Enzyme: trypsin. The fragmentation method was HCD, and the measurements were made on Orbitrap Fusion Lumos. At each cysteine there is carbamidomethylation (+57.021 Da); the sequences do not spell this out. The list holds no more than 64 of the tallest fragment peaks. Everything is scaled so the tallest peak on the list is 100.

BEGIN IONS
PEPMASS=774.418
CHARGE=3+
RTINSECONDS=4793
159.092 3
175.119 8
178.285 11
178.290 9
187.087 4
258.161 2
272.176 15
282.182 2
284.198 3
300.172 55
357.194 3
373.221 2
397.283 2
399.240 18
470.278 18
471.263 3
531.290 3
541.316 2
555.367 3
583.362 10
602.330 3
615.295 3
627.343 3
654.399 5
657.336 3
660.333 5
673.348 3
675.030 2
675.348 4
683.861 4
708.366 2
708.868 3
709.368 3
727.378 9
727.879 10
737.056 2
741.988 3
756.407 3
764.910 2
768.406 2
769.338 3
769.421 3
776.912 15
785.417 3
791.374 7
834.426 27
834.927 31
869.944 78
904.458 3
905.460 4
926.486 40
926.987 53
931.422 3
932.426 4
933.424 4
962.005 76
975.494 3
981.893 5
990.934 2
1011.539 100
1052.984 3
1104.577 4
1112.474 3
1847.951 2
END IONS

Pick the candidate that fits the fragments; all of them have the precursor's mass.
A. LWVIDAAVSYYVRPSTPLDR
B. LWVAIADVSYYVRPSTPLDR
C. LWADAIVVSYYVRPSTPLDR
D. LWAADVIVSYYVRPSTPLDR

Answer: B (LWVAIADVSYYVRPSTPLDR). Count of matched b and y ions: 15 for A, 19 for B, 11 for C and 11 for D.

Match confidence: 99%
Fragment matches:
159.09 → Imm-W
175.12 → y1
272.18 → a2
284.20 → int VAI
300.17 → b2
357.19 → int WVA
399.24 → b3
470.28 → b4
471.26 → y8^2
555.37 → a5
583.36 → b5
602.33 → y10^2
654.40 → b6
675.35 → y11-17^2
683.86 → y11^2
727.38 → y12^2
727.88 → y12^2 13C
768.41 → p-18^3
769.42 → b7
776.91 → y13^2
785.42 → y7
834.43 → y14^2
834.93 → y14^2 13C
869.94 → y15^2
926.49 → y16^2
926.99 → y16^2 13C
962.01 → y17^2
1011.54 → y18^2
1104.58 → y19^2